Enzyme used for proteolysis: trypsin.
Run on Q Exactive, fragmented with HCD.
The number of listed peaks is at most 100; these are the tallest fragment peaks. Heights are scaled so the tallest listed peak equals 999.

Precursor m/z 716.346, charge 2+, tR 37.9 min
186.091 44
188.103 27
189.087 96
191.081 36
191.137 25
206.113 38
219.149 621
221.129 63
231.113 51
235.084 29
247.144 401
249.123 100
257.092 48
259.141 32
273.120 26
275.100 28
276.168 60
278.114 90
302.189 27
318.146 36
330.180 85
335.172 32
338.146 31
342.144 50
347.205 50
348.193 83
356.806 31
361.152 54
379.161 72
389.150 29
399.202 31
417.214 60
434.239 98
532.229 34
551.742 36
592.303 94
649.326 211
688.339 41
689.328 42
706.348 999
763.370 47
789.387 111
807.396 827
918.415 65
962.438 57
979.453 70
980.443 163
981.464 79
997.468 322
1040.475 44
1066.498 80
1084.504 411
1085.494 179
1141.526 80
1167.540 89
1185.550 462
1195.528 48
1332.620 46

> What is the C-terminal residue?
Arginine, i.e. R.

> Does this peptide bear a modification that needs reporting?
Yes. The peptide carries the following: oxidation to kynurenine on W5.

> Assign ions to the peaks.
{"y2+ +TR": 276.168, "y3+ +A": 347.205, "y4+ +S": 434.239, "y6+ +GT": 592.303, "y7+ +G": 649.326, "y8+ +G": 706.348, "y9+ +T": 807.396, "y10+ +W[+3.9949]": 997.468, "y11+ +S": 1084.504, "y12+ +T": 1185.550, "y13+ +F": 1332.620, "b2+ +VF": 247.144, "b3+ +T": 348.193, "b11+": 1085.494, "y2-NH3+": 259.141, "y8-H2O+": 688.339, "y8-NH3+": 689.328, "y9-H2O+": 789.387, "y10-H2O+": 979.453, "y11-H2O+": 1066.498, "y12-H2O+": 1167.540, "b3-H2O+": 330.180, "b4-H2O+": 417.214, "b10-H2O+": 980.443, "a2+": 219.149, "TS internal": 189.087, "FT-CO internal": 221.129, "FT-H2O internal": 231.113, "FT internal": 249.123, "TGGG internal": 273.120, "SW[+3.9949] internal": 278.114, "TSW[+3.9949]-H2O internal": 361.152, "TSW[+3.9949] internal": 379.161}

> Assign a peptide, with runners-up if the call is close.
VFTSW[+3.9949]TGGGTSATR
Match confidence: high, 90%

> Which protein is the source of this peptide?
Lysyl endopeptidase (Q7M135, Lysobacter enzymogenes), residues 230 to 243.

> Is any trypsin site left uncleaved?
No missed sites.